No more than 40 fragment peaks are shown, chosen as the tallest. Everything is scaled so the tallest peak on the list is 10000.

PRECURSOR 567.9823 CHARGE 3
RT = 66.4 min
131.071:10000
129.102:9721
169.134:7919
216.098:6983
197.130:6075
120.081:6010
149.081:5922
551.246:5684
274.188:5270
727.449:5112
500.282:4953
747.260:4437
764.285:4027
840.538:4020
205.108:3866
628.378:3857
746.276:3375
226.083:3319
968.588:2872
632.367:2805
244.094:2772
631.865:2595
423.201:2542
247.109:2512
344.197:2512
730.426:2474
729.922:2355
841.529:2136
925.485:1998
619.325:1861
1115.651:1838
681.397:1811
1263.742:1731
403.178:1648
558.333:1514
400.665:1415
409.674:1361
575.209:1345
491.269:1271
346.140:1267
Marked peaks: y2 = 274.188, y4 = 500.282, y5 = 628.378, y6 = 727.449, y7 = 840.538, y8 = 968.588, y9 = 1115.651, y9²⁺ = 558.333, y10²⁺ = 631.865, y11²⁺ = 681.397, y12²⁺ = 729.922, b2 = 244.094, b2-H2O = 226.083, a2 = 216.098, int. PVF = 344.197, int. FFQ = 423.201, int. PVFFQ = 619.325, Imm-F = 120.081, y10²⁺ 13C = 632.367, y12²⁺ 13C = 730.426
Leading candidate: NEPVFFQIVKPEVR
Estimated confidence: almost certain
Alternatives: none in contention
Mods: none | Chemical formula: C80H124N20O21 | Matched intensity: 46% | Bonds covered: 10 of 13 | Source protein: CDT1-like protein, putative (PF3D7_1343300, A0A5K1K996) | Residues: 565-578 | Taxon: Plasmodium falciparum | Order not shown by the fragments: N1-E2, P11-E12, V13-R14

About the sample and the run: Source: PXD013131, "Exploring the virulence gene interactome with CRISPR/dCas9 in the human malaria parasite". In terms of species, the sample is from Plasmodium falciparum 3D7. Sample details: strain: 3D7. Peptides were generated by digestion with trypsin. Instrument used: Q Exactive HF-X. Fragmentation used: HCD.